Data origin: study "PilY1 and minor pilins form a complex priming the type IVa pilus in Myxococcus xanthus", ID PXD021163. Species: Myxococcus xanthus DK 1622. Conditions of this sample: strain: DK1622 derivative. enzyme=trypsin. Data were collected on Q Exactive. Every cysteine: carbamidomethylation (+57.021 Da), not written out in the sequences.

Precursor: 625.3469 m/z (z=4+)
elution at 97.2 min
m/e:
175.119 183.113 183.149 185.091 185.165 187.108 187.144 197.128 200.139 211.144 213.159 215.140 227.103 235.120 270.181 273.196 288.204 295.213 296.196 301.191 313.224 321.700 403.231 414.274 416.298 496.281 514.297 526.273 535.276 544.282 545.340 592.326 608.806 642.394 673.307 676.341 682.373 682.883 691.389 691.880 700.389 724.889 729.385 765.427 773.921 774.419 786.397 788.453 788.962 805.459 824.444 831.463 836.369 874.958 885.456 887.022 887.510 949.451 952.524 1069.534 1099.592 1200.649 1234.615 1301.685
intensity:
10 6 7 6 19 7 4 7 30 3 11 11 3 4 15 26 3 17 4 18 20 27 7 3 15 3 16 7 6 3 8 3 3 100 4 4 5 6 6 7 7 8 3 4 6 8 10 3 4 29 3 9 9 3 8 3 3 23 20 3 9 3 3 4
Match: AKLPGAFHYLVTTFFYPELRK
Conf.: almost certain, 99%
Close rivals: none
Chemical formula: C123H180N28O28 | Source protein: Teichoic acid biosynthesis protein (MXAN_1404, Q1DCG2) | Protein positions: 155-175 | Organism: Myxococcus xanthus | Observed mass: 2497.358 Da | Order not fixed by the main ion series: A1-K2, P4-V11, L19-K21
Annotation: b2-NH3 183.11; int. LP-CO 183.15; int. LV-CO 185.17; b4-NH3 2+ 197.13; b2 200.14; int. LP 211.14; int. LV 213.16; int. PE 227.10; b3-H2O 295.21; b3-NH3 296.20; b3 313.22; y5 2+ 321.70; y6 2+ 403.23; y3 416.30; y4 545.34; y5 642.39; int. PGAFHY 673.31; b13-H2O 2+ 691.39; b13-NH3 2+ 691.88; b13 2+ 700.39; y18 3+ 729.39; b14 2+ 773.92; b14 2+ M+1 774.42; y6 805.46; y7 952.52; y8 1099.59; y9 1200.65; y10 1301.69